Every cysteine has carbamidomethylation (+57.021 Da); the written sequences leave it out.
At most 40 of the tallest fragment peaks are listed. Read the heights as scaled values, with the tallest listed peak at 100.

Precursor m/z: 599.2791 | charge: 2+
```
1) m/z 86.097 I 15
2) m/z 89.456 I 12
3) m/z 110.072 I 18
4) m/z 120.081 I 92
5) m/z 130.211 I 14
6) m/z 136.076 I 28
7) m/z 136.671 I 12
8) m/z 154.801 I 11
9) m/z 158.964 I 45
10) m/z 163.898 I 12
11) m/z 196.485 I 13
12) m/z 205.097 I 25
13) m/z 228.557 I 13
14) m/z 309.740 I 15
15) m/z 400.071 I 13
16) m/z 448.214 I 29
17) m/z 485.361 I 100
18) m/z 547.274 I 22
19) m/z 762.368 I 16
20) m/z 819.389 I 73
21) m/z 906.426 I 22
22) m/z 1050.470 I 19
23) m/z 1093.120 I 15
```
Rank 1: FGSSGSQVDSAR
Confidence in the match: 0.99
PTMs: none; Formula: C48H76N16O20; Precursor mass error: +1.2 ppm; Share of listed intensity explained: 47%; Cleavages seen: 7 of 11; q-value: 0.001; Neutral mass: 1196.544 Da; Order not fixed by the main ion series: S6-Q7, D9-R12
Peak identities: 120.08: imm(F), 205.10: b2, 448.21: y4, 547.27: y5, 762.37: y7, 819.39: y8, 906.43: y9, 1050.47: y11

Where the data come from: Organism(s): Xenopus laevis. For digestion, trypsin was used. Spectrometer: Q Exactive.